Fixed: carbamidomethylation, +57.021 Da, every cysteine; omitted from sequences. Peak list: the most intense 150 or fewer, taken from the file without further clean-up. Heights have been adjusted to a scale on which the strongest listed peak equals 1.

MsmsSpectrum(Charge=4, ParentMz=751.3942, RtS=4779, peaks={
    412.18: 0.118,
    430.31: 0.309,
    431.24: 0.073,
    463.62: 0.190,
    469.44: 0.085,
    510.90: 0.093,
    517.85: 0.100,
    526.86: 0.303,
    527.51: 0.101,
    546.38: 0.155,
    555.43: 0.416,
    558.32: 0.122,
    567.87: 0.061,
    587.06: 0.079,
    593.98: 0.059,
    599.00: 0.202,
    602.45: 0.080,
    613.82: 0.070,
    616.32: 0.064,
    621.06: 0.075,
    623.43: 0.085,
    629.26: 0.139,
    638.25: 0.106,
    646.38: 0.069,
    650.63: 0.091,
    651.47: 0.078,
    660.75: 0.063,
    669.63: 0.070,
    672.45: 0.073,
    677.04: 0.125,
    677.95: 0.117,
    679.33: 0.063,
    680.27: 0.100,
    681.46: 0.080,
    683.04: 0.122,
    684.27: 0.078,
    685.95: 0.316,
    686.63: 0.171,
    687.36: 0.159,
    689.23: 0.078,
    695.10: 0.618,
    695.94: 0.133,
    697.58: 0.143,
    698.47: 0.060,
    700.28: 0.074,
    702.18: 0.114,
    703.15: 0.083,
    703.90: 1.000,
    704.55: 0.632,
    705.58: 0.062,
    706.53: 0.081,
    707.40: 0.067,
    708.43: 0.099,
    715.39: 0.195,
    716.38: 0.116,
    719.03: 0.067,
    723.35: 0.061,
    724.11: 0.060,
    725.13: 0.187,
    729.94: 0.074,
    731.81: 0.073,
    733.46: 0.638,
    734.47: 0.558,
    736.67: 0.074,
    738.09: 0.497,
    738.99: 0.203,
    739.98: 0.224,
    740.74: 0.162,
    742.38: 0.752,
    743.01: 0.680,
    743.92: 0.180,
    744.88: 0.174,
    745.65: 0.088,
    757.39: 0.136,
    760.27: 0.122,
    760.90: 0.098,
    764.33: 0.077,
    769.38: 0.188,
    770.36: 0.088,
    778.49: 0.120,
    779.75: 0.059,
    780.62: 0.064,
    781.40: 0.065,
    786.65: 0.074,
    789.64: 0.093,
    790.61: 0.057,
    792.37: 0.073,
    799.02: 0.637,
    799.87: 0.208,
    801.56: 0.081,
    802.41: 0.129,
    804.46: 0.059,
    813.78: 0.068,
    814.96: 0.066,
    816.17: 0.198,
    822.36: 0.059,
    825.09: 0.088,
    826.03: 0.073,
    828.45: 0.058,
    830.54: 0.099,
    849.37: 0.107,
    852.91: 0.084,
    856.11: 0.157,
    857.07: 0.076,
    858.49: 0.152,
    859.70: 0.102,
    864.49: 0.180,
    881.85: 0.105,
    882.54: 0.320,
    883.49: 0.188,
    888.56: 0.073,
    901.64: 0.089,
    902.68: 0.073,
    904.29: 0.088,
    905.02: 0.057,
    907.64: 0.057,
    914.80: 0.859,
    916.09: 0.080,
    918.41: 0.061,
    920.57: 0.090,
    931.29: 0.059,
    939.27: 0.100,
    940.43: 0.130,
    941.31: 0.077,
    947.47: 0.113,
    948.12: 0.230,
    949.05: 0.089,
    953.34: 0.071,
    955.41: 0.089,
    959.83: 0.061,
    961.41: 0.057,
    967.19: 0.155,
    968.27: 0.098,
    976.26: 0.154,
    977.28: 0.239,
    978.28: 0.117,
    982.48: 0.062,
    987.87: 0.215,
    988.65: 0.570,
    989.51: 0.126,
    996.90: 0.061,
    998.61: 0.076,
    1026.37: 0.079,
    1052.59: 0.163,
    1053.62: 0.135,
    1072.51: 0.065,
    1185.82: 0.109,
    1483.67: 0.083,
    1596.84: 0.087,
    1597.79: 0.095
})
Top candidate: GPDAAPFLLGLSTNELPLSGPPTGAAQPSAR
Certainty: very high
Lower-ranked matches: -
Modifications: none
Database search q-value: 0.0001
Species: Mus musculus
Order not shown by the fragments: G1-A5, P6-L8, L9-N14, P17-L18, G20-P21, P28-R31
Matched peaks:
  430.31 y4
  558.32 y5
  629.26 y6
  700.28 y7
  757.39 y8
  858.49 y9
  955.41 y10
  555.43 y12^2
  599.00 y13^2
  703.90 y15^2
  825.09 y17^2
  412.18 b5
  769.38 b8
  1483.67 b15
  742.38 b15^2
  1596.84 b16
  799.02 b16^2
  904.29 b18^2
  947.47 b19^2
  638.25 b7-H2O
  864.49 b9-H2O
  733.46 b15-H2O^2
  526.86 y11^2 or b11^2
  967.19 b20-H2O^2 or y20-H2O^2
  976.26 y20^2 or b20^2
  1052.59 y11 or b11
  431.24 y4 13C
  770.36 b8 13C
  1597.79 b16 13C

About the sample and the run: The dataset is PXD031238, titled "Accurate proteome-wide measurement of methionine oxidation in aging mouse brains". The specimen is from Mus musculus. Protease: trypsin. Measured on Orbitrap Fusion Lumos (CID). MS2 resolution: low (0.5 m/z tolerance).